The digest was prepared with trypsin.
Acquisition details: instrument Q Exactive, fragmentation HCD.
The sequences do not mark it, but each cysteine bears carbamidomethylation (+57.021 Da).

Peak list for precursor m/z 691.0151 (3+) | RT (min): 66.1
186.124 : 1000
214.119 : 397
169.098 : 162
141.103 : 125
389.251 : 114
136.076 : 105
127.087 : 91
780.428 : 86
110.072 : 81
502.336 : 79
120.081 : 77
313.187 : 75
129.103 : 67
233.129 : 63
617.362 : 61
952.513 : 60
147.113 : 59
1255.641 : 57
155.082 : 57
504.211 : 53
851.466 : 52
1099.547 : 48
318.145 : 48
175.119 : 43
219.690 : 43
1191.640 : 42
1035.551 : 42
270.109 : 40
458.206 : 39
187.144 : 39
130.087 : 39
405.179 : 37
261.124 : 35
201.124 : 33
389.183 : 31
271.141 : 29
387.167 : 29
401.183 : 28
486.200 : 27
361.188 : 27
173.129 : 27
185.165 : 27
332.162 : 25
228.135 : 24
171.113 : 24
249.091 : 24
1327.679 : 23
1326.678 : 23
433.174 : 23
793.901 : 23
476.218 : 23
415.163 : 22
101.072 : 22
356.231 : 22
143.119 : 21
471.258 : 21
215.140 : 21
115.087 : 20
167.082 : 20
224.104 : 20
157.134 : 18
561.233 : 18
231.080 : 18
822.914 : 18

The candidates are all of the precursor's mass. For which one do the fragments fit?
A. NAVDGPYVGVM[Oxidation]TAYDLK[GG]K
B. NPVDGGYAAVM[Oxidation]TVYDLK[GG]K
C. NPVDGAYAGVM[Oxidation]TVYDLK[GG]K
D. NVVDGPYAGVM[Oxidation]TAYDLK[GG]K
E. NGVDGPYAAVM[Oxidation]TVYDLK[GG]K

The answer is D. Number of matched b and y ions: 9 for A, 5 for B, 5 for C, 13 for D and 6 for E.

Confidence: 0.90
Explained peaks:
127.087  GP-CO internal
129.103  y1-H2O
130.087  y1-NH3
136.076  imm. Y
147.113  y1
155.082  GP internal
186.124  a2
214.119  b2
228.135  AGV internal
231.080  M[Oxidation]T-H2O internal
233.129  PY-CO internal
249.091  M[Oxidation]T internal
261.124  PY internal
270.109  DGP internal
313.187  b3
318.145  GPY internal
332.162  PYA internal
356.231  LK[GG] internal
389.183  GPYA internal
389.251  y2
405.179  GVM[Oxidation]T internal
433.174  DGPY internal
471.258  DLK[GG] internal
502.336  y3
617.362  y4
780.428  y5
793.901  y13 2+
851.466  y6
952.513  y7
1035.551  y8-CH4SO
1099.547  y8
1191.640  y10-CH4SO
1255.641  y10
1326.678  y11
1327.679  y11 isotope